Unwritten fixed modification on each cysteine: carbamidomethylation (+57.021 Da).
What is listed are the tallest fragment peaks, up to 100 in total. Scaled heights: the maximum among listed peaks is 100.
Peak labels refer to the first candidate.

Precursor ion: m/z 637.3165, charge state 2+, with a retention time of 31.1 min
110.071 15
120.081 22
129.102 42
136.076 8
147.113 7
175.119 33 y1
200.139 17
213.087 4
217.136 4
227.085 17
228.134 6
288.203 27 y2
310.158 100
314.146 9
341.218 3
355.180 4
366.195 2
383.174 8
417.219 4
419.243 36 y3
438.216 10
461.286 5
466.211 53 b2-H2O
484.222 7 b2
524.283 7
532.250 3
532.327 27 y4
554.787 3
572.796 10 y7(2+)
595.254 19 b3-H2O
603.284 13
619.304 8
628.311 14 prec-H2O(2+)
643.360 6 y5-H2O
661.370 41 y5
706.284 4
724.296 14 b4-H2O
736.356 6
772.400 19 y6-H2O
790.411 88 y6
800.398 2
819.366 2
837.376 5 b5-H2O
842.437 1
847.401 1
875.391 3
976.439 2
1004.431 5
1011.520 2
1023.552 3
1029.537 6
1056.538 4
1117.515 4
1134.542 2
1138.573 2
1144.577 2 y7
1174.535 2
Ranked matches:
- EK(bio)EELMLR - 0.90
Modified residues: biotinylation on K2 | Formula: C54H92N14O17S2 | Monoisotopic mass: 1272.6206 Da | Share of listed intensity explained: 52% | Cleavages seen: 7 of 7 | Species: Homo sapiens | Observed mass: 1272.618 Da | Order taken from the database: none

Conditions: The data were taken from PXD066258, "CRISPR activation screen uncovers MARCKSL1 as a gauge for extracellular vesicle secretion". The sample was obtained from Homo sapiens. The study asks how cells balance plasma membrane budding and late endosome fusion in extracellular vesicle release, following up a CRISPRa screen that identified MARCKSL1 as a regulator of CD63 surface display. These runs are gel bands from TurboID proximity biotinylation pull-downs used to find MARCKSL1 interaction partners in human cells. The proteins were cleaved with trypsin. Ions fragmented via HCD.